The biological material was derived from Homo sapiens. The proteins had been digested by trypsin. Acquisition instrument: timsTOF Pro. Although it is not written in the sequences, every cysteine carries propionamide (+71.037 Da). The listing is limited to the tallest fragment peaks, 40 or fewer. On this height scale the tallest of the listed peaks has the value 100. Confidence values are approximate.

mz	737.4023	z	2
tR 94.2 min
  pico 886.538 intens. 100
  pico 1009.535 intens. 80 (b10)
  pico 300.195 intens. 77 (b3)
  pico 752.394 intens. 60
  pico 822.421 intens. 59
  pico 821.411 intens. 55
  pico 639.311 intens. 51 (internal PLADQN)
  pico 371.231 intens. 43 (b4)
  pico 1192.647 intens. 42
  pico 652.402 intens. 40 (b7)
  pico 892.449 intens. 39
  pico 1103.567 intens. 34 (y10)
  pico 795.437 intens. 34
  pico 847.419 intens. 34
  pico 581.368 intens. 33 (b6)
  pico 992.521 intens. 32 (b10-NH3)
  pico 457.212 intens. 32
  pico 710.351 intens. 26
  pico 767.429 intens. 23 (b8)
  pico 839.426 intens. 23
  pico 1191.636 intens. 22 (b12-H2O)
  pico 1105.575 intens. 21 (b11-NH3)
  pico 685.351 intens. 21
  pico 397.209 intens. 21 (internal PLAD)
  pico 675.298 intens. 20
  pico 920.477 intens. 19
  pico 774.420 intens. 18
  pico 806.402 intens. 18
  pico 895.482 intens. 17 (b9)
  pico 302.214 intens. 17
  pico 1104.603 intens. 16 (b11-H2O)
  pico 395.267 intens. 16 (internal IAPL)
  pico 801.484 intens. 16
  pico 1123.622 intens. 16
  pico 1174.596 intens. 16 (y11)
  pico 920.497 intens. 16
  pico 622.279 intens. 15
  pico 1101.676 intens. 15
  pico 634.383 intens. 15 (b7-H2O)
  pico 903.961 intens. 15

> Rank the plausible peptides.
SVIAPLADQNISVF [0.99]